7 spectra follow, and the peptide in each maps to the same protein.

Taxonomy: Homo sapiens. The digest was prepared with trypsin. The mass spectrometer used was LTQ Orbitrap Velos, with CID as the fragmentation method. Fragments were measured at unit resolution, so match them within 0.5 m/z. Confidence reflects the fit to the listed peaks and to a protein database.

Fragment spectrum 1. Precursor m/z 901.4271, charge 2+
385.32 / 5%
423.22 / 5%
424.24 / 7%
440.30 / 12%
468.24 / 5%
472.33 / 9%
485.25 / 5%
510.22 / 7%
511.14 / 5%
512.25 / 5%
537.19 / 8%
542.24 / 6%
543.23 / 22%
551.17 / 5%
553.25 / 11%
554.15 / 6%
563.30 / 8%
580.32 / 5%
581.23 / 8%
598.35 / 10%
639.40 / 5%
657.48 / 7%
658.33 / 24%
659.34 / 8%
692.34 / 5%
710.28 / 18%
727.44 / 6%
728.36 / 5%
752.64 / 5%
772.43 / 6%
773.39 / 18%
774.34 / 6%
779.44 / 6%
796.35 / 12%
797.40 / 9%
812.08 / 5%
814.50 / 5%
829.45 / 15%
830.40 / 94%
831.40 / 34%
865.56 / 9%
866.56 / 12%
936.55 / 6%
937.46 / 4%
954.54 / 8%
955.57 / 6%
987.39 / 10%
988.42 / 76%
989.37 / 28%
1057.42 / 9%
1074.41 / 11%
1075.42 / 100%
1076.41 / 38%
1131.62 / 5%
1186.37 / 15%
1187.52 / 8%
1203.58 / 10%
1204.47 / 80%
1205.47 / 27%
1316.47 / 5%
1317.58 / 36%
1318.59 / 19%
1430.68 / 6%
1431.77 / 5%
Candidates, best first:
1) AGNELLESSAGDDASSLR[Label:13C(6)15N(4)] (0.99)
What each peak is: 385.32 [y3] | 472.33 [y4] | 543.23 [y5] | 658.33 [y6] | 773.39 [y7] | 830.40 [y8] | 988.42 [y10] | 1075.42 [y11] | 1204.47 [y12] | 1317.58 [y13] | 1430.68 [y14] | 485.25 [b5] | 598.35 [b6] | 727.44 [b7] | 814.50 [b8] | 1057.42 [y11-18] | 468.24 [b5-17] | 580.32 [b6-18] | 581.23 [b6-17] | 710.28 [b7-17] | 796.35 [b8-18] | 659.34 [y6 isotope] | 774.34 [y7 isotope] | 831.40 [y8 isotope] | 989.37 [y10 isotope] | 1076.41 [y11 isotope] | 1205.47 [y12 isotope] | 1318.59 [y13 isotope] | 1431.77 [y14 isotope]

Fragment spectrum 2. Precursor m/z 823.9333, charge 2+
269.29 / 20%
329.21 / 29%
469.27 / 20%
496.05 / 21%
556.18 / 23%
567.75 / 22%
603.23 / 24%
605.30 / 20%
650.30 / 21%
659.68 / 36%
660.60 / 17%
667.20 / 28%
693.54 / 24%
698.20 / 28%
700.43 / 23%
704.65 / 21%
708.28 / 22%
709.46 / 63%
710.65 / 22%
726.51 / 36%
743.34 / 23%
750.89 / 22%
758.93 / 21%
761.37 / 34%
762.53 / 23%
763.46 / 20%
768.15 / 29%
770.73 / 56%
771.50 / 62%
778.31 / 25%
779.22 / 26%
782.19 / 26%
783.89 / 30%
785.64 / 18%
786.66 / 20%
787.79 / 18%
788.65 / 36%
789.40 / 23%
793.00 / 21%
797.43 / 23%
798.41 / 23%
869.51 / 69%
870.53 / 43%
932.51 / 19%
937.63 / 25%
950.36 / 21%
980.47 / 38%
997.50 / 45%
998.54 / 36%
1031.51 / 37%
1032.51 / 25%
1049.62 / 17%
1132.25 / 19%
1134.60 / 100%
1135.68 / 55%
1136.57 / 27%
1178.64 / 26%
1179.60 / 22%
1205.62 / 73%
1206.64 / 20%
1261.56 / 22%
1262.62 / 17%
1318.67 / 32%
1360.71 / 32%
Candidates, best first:
1) NDVLAHQATVETVNK[Label:13C(6)15N(2)] (0.99)
What each peak is: 269.29 [y2] | 469.27 [y4] | 798.41 [y7] | 869.51 [y8] | 997.50 [y9] | 1134.60 [y10] | 567.75 [y10^2] | 1205.62 [y11] | 603.23 [y11^2] | 1318.67 [y12] | 709.46 [y13^2] | 329.21 [b3] | 650.30 [b6] | 778.31 [b7] | 950.36 [b9] | 1049.62 [b10] | 1178.64 [b11] | 761.37 [b7-17] | 932.51 [b9-18] | 1031.51 [b10-18] | 1261.56 [b12-18] | 1360.71 [b13-18] | 870.53 [y8 isotope] | 998.54 [y9 isotope] | 1135.68 [y10 isotope] | 1179.60 [b11 isotope] | 1206.64 [y11 isotope]

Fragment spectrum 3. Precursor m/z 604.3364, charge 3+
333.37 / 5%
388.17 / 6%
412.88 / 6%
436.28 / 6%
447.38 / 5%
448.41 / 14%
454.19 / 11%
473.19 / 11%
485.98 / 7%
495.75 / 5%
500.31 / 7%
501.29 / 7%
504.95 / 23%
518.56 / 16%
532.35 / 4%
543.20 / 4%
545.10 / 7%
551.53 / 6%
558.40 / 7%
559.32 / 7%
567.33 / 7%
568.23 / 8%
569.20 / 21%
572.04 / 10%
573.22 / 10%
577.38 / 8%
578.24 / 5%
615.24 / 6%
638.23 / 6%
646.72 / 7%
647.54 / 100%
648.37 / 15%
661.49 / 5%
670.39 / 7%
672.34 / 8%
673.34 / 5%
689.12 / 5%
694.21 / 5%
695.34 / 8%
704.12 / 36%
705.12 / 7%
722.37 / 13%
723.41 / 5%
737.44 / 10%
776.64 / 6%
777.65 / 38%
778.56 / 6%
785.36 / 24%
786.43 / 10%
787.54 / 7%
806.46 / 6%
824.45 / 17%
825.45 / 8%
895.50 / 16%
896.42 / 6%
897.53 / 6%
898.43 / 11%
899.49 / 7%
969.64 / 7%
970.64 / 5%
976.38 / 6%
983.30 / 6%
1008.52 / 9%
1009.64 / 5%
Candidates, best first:
1) QEFIDGILASK[Label:13C(6)15N(2)]FPTTK[Label:13C(6)15N(2)] (0.99)
What each peak is: 454.19 [y4] | 737.44 [y6] | 824.45 [y7] | 895.50 [y8] | 448.41 [y8^2] | 1008.52 [y9] | 504.95 [y9^2] | 647.54 [y12^2] | 704.12 [y13^2] | 777.65 [y14^2] | 436.28 [y4-18] | 806.46 [y7-18] | 388.17 [b3-17] | 615.24 [b5-18] | 672.34 [b6-18] | 785.36 [b7-18] | 898.43 [b8-18] | 695.34 [y13-17^2 or y13-18^2] | 786.43 [b7-18 isotope] | 825.45 [y7 isotope] | 896.42 [y8 isotope] | 899.49 [b8-18 isotope] | 1009.64 [y9 isotope]

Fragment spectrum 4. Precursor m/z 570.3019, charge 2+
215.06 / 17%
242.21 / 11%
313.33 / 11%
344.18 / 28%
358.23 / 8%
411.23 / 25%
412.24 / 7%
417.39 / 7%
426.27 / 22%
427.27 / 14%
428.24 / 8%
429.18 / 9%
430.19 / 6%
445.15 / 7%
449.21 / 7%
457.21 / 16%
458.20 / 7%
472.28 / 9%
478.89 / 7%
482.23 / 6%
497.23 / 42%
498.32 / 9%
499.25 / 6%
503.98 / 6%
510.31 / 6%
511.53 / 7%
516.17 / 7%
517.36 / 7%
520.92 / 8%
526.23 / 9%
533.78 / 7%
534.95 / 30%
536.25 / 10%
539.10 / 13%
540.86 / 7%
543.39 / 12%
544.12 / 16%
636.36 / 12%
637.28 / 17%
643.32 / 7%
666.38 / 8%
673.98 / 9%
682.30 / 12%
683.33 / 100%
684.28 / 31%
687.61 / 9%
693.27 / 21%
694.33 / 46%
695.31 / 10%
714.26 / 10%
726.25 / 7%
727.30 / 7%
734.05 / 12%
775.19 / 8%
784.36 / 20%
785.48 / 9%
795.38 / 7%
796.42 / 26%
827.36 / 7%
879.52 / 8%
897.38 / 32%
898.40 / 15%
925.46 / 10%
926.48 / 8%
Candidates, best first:
1) VDEIDAAIQR[Label:13C(6)15N(4)] (0.99)
What each peak is: 426.27 [y3] | 497.23 [y4] | 683.33 [y6] | 796.42 [y7] | 925.46 [y8] | 520.92 [y9^2] | 215.06 [b2] | 344.18 [b3] | 457.21 [b4] | 643.32 [b6] | 714.26 [b7] | 827.36 [b8] | 666.38 [y6-17] | 429.18 [a4] | 458.20 [b4 isotope] | 498.32 [y4 isotope] | 684.28 [y6 isotope]

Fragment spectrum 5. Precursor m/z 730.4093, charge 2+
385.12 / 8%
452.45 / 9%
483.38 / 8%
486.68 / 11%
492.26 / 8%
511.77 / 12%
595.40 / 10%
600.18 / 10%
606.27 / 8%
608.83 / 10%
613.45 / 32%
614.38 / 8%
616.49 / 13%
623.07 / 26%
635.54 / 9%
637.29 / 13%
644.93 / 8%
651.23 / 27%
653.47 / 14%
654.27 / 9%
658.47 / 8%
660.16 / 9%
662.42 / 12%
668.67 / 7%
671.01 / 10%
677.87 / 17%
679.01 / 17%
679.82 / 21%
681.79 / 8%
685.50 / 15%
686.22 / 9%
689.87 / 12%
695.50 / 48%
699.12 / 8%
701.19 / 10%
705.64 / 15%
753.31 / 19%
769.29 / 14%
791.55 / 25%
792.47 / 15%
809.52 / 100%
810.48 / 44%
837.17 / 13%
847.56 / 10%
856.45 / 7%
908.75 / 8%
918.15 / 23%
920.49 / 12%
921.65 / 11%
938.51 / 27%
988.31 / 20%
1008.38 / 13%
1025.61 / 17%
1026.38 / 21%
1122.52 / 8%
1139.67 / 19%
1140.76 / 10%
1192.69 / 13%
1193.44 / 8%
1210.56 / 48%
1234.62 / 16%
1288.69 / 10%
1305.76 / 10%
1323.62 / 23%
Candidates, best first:
1) K[Label:13C(6)15N(2)]LANSEPVGTQTAK[Label:13C(6)15N(2)] (0.99)
What each peak is: 613.45 [y6] | 809.52 [y8] | 938.51 [y9] | 1025.61 [y10] | 1139.67 [y11] | 1210.56 [y12] | 1323.62 [y13] | 662.42 [y13^2] | 651.23 [b6] | 847.56 [b8] | 1234.62 [b12] | 1305.76 [b13] | 595.40 [y6-18] | 920.49 [y9-18] | 1122.52 [y11-17] | 1288.69 [b13-17] | 614.38 [y6 isotope] | 810.48 [y8 isotope] | 1140.76 [y11 isotope]

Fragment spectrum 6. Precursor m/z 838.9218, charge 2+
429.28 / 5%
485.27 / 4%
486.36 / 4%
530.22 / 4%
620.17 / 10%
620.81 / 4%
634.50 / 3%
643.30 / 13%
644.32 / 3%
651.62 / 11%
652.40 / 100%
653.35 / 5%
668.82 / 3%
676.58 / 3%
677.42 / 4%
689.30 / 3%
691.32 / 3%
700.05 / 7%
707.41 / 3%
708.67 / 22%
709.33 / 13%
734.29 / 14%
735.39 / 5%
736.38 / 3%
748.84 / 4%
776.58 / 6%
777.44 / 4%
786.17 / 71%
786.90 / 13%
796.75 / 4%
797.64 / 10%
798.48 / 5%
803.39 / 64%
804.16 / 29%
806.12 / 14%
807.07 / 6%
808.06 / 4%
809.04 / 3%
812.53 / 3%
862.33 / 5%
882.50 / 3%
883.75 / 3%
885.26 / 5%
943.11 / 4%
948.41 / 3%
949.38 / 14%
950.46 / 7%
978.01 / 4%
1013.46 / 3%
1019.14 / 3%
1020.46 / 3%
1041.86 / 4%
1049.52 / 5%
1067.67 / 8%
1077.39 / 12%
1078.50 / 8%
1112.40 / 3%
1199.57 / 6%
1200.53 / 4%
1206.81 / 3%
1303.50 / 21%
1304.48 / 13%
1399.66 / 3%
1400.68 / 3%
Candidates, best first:
1) FILPEGASQGM[Oxidation]TPFR[Label:13C(6)15N(4)] (0.99)
What each peak is: 429.28 [y3] | 530.22 [y4] | 677.42 [y5] | 734.29 [y6] | 862.33 [y7] | 949.38 [y8] | 1020.46 [y9] | 1077.39 [y10] | 1303.50 [y12] | 652.40 [y12^2] | 708.67 [y13^2] | 643.30 [y12-18^2] | 1399.66 [y13-17] | 735.39 [y6 isotope] | 950.46 [y8 isotope] | 1078.50 [y10 isotope] | 1304.48 [y12 isotope] | 1400.68 [y13-17 isotope]

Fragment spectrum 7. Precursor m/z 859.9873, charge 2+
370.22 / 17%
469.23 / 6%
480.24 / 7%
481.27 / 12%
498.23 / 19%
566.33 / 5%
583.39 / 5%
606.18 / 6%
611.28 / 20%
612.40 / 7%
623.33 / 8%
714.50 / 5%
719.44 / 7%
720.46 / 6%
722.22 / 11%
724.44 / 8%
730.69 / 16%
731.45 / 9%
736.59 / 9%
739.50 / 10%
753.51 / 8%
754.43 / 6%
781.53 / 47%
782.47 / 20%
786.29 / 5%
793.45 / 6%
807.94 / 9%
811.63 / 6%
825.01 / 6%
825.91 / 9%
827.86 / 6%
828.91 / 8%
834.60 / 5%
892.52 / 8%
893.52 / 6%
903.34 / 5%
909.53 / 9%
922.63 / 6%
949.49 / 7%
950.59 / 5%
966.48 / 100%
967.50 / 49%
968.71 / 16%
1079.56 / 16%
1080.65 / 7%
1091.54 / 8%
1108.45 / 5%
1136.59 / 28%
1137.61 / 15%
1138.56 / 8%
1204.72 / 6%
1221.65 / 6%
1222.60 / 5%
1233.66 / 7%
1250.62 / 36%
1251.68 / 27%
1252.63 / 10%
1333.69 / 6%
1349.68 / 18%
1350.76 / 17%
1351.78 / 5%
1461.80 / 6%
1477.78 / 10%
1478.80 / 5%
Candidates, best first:
1) LQQVNGLGQGLIQSAGK[Label:13C(6)15N(2)] (0.99)
What each peak is: 498.23 [y5] | 611.28 [y6] | 724.44 [y7] | 781.53 [y8] | 909.53 [y9] | 966.48 [y10] | 1079.56 [y11] | 1136.59 [y12] | 1250.62 [y13] | 1477.78 [y15] | 739.50 [y15^2] | 469.23 [b4] | 583.39 [b5] | 753.51 [b7] | 1108.45 [b11] | 1221.65 [b12] | 480.24 [y5-18] | 481.27 [y5-17] | 892.52 [y9-17] | 949.49 [y10-17] | 1233.66 [y13-17] | 566.33 [b5-17] | 623.33 [b6-17] | 793.45 [b8-17] | 1091.54 [b11-17] | 1204.72 [b12-17] | 370.22 [y4 or b3] | 1349.68 [y14 or b13] | 782.47 [y8 isotope] | 893.52 [y9-17 isotope] | 950.59 [y10-17 isotope] | 967.50 [y10 isotope] | 1137.61 [y12 isotope] | 1222.60 [b12 isotope] | 1251.68 [y13 isotope] | 1478.80 [y15 isotope]

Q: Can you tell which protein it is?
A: Microtubule-actin cross-linking factor 1, isoforms 6/7 (MACF1, O94854).